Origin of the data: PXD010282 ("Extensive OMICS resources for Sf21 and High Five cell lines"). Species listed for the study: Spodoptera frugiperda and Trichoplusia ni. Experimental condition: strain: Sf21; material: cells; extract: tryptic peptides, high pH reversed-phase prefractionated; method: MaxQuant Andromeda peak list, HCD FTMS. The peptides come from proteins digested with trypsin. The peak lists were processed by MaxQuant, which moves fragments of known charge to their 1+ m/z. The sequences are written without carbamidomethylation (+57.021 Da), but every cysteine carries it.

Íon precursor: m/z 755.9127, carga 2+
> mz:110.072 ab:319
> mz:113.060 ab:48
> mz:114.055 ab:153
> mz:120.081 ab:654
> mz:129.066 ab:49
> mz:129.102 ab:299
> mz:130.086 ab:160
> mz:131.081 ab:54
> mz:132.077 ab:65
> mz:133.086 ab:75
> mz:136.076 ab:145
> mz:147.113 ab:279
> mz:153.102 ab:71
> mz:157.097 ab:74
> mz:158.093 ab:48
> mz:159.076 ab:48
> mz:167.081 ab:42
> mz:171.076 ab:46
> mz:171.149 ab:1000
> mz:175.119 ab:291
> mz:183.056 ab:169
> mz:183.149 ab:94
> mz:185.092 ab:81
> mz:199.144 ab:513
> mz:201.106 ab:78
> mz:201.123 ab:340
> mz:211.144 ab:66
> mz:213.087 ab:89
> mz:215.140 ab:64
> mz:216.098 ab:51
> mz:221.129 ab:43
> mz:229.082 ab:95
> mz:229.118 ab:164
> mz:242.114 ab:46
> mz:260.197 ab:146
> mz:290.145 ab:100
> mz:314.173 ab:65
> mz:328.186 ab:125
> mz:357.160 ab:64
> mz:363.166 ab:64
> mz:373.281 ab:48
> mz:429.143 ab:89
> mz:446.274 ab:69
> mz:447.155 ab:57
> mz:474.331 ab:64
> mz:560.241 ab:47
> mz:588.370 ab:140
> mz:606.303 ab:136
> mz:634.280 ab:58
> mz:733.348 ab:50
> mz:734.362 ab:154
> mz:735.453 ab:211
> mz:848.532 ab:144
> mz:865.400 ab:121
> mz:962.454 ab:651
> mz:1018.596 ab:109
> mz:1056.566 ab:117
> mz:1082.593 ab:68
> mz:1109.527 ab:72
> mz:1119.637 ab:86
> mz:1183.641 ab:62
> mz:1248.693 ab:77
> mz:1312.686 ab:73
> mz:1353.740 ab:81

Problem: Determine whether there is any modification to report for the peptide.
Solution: Yes, specifically oxidation on M6.

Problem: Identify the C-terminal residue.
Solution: It is lysine (K).

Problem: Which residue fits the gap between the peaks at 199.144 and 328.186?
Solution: Gap of 129.042 observed, consistent with residue mass 129.043 for glutamate (E).

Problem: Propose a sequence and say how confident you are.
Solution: VVETSM[Oxidation]LFNTLLK
Posterior probability: 99%
Runners-up: n/a

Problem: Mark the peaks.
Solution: 171.149 [a2], 120.081 [immonium F], 199.144 [b2], 201.123 [internal-VE-CO], 129.102 [y1-H2O], 147.113 [y1], 229.118 [internal-VE], 130.086 [y1-NH3], 260.197 [y2], 848.532 [y7], 588.370 [y5], 328.186 [b3], 1018.596 [y9-CH4SO], 1119.637 [y10-CH4SO], 1248.693 [y11-CH4SO], 1312.686 [y11], 1082.593 [y9], 474.331 [y4], 215.140 [internal-TL], 363.166 [internal-FNT], 1183.641 [y10], 216.098 [internal-NT], 373.281 [y3]

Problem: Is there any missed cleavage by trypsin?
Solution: The peptide contains none.

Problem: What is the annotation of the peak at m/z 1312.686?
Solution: Peak m/z 1312.686 -> y11: the last 11 residues (ETSMLFNTLLK), charge 1+.

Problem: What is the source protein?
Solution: Neurochondrin homolog (LOC118275878, A0A2H1V7M8, Spodoptera frugiperda), residues 546 to 558; it is shared, with other genes numbering 1.